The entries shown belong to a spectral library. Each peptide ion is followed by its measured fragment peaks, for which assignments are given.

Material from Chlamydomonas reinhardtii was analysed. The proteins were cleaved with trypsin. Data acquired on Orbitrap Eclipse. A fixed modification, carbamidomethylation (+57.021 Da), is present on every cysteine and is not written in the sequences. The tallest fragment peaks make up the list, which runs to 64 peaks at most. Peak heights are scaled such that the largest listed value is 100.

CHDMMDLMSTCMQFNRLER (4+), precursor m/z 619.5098
[175.119, 6] (y1)
[181.515, 5]
[181.520, 1]
[201.123, 1]
[281.070, 2]
[298.097, 6] (b2)
[300.107, 1]
[395.620, 5] (b6 2+)
[412.128, 2]
[413.124, 7] (b3)
[418.533, 1] (y9 3+)
[429.159, 2]
[452.161, 5] (b7 2+)
[452.216, 2] (y10 3+)
[452.551, 3] (y10 3+ iso1)
[469.220, 2]
[469.555, 3]
[470.677, 2]
[475.559, 2]
[481.227, 3] (y11 3+)
[481.762, 3] (y7 2+)
[517.681, 1] (b8 2+)
[519.239, 1]
[524.908, 3] (y12 3+)
[525.576, 2]
[544.164, 9] (b4)
[547.282, 9] (y8 2+)
[556.599, 2]
[561.198, 1] (b9 2+)
[610.505, 3]
[610.755, 6]
[615.007, 6] (precursor-H2O 4+)
[615.257, 4] (precursor-NH3 4+)
[627.298, 19] (y9 2+)
[630.201, 2]
[670.363, 2] (y5-NH3)
[675.204, 5] (b5)
[677.821, 24] (y10 2+)
[699.324, 2]
[703.327, 19]
[712.332, 7] (y11-H2O 2+)
[721.337, 100] (y11 2+)
[726.330, 2]
[745.410, 2]
[745.743, 4]
[768.847, 5]
[772.221, 3] (b6-H2O)
[772.275, 3]
[773.207, 3]
[777.852, 6] (y12-H2O 2+)
[786.857, 32] (y12 2+)
[788.422, 2]
[790.231, 35] (b6)
[817.431, 3] (y6-NH3)
[834.894, 2] (y13-NH3 2+)
[843.399, 3] (y13 2+)
[875.320, 5] (a7)
[885.305, 2] (b7-H2O)
[900.913, 4] (y14 2+)
[903.315, 36] (b7)
[945.489, 2] (y7-NH3)
[1034.356, 3] (b8)
[1076.530, 2] (y8-NH3)
[1267.555, 2]
Confidence: almost certain

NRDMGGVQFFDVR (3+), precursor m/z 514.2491
[175.119, 16] (y1)
[181.512, 100]
[183.149, 13]
[186.124, 15]
[202.039, 9]
[212.103, 11]
[223.108, 14]
[231.113, 8]
[232.140, 30]
[233.128, 9]
[233.132, 11]
[261.127, 12]
[263.103, 9]
[266.113, 10]
[274.187, 69] (y2)
[285.264, 9]
[342.178, 11] (y5 2+)
[351.671, 27]
[374.184, 9]
[377.800, 9]
[389.215, 16] (y3)
[397.203, 15] (y6-H2O 2+)
[409.092, 8]
[446.239, 14]
[457.722, 11]
[458.749, 10]
[481.769, 16]
[482.249, 13]
[491.753, 20]
[500.266, 56]
[503.736, 8]
[505.258, 30]
[505.753, 12]
[536.283, 43] (y4)
[569.474, 9]
[574.242, 10] (b5)
[582.765, 9]
[588.816, 19]
[631.036, 8]
[631.262, 94] (b6)
[645.359, 11]
[670.390, 15]
[679.377, 9]
[683.267, 9]
[683.351, 75] (y5)
[688.677, 10]
[688.876, 11]
[689.877, 11]
[702.335, 16] (a7)
[702.743, 9]
[703.339, 27]
[705.404, 11]
[730.330, 61] (b7)
[766.410, 27]
[794.383, 25] (y6-NH3)
[811.409, 26] (y6)
[858.388, 33] (b8)
[902.469, 9]
[971.429, 8]
[1373.151, 9]
[1373.255, 9]
[1530.212, 8]
[1625.941, 9]
[1945.245, 9]
Confidence: almost certain

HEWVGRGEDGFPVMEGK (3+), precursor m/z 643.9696
[181.510, 86]
[181.516, 78]
[186.124, 12] (y2-H2O)
[191.364, 10]
[192.186, 9]
[197.128, 16] (int. PV)
[201.123, 13]
[204.134, 73] (y2)
[211.826, 9]
[212.154, 10]
[212.193, 11]
[220.623, 10]
[222.995, 10]
[233.207, 9]
[239.114, 22] (a2)
[248.997, 13]
[249.099, 14] (b2-H2O)
[258.818, 12]
[261.090, 16] (int. ME)
[267.109, 100] (b2)
[272.172, 25]
[294.271, 12]
[315.166, 19] (y3-H2O)
[331.337, 11]
[333.177, 16] (y3)
[376.436, 11]
[423.846, 13]
[464.217, 19] (y4)
[531.208, 14]
[533.738, 31] (b9 2+)
[538.615, 13]
[549.254, 13]
[562.249, 24] (b10 2+)
[619.511, 15]
[622.288, 17]
[632.296, 14]
[635.784, 43] (b11 2+)
[660.338, 24] (y6)
[684.311, 33] (b12 2+)
[687.571, 14]
[719.846, 15]
[733.844, 44] (b13 2+)
[740.362, 12]
[777.270, 14]
[799.364, 14] (b14 2+)
[799.866, 22] (b14 2+ iso1)
[832.398, 85] (y15 2+)
[863.886, 39] (b15 2+)
[864.427, 14] (y8)
[892.897, 16]
[896.920, 39] (y16 2+)
[897.421, 60] (y16 2+ iso1)
[1004.458, 16]
[1027.507, 20]
[1270.561, 36] (b11)
[1348.256, 13]
[1795.758, 14]
Confidence: almost certain